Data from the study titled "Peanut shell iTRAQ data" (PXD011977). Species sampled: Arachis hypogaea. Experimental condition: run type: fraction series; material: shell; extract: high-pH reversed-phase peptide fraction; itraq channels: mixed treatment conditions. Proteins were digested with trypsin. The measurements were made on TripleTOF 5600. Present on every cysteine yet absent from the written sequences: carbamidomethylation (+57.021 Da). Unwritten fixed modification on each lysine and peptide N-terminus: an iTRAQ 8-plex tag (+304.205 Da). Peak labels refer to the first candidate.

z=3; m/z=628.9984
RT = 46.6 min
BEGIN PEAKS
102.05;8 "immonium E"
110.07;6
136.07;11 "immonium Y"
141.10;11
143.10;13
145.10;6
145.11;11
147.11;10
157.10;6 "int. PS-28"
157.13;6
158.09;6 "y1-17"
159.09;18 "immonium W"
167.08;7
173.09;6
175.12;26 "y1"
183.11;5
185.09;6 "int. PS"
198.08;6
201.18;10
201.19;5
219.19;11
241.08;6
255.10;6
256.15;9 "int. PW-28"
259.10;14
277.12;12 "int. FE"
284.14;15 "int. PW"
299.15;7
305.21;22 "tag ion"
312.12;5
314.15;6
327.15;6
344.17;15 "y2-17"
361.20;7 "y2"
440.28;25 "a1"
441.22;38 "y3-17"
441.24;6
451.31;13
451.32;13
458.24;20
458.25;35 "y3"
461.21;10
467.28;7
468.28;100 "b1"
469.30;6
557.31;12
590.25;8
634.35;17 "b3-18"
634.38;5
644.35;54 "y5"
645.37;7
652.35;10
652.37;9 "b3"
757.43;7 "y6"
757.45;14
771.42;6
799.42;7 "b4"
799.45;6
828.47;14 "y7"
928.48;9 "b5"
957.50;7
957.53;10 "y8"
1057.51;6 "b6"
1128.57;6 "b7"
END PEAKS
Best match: YPSFEEALSVPWR (secure, 99%)
Modified residues: only the fixed ones; Formula: C82[13C]7H129N20[15N]O24; Calculated monoisotopic mass: 1883.9725 Da; Precursor mass error: +0.5 ppm; Intensity explained: 61%; Cleavages seen: 10 of 12; Source protein: Ubiquitin-like 1-activating enzyme E1A (Ahy_B06g081048, A0A444YJV0); Protein's organism: Arachis hypogaea; Measured neutral mass: 1883.973 Da; Order not shown by the fragments: P2-S3, S9-V10